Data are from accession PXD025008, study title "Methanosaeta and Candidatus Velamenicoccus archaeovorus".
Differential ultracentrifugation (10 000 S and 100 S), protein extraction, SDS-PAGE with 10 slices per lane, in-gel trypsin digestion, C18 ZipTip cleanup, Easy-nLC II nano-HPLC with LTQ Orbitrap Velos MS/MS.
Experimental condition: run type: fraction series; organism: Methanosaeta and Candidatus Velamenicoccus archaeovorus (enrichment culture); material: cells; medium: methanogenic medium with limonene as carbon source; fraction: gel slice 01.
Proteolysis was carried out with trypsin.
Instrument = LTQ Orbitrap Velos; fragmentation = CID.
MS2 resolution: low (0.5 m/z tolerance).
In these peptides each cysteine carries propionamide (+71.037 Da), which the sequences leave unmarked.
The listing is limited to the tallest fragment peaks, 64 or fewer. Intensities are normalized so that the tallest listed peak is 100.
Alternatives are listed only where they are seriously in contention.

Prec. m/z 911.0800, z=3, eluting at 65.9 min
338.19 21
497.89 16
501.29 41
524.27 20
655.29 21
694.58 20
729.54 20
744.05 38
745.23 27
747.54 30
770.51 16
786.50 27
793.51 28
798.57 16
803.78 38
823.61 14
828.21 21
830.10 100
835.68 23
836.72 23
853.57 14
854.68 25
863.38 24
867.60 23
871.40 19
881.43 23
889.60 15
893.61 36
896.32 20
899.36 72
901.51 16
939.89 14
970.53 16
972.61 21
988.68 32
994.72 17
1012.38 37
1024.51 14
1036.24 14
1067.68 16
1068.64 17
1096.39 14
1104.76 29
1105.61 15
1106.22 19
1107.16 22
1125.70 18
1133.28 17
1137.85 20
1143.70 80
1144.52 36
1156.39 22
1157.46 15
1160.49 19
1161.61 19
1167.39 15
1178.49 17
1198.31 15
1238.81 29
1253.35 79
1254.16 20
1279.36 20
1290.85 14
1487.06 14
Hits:
  IIPGANSEELTIFDANM(ox)EDMGEYR | fairly high, 90%
PTMs: oxidation on M17 | Mass error: +1.1 ppm | Precursor neutral mass: 2730.218 Da
Identified fragments: {"338.19": "y2", "524.27": "y4", "655.29": "y5", "770.51": "y6", "899.36": "y7", "1160.49": "y9", "747.54": "y12++", "803.78": "y13++", "854.68": "y14++", "1253.35": "y22++", "1024.51": "b10", "1125.70": "b11", "1238.81": "b12", "786.50": "b15++", "1104.76": "b20++", "1133.28": "b21++", "1279.36": "b23++", "881.43": "y7-H2O", "972.61": "b18-H2O++"}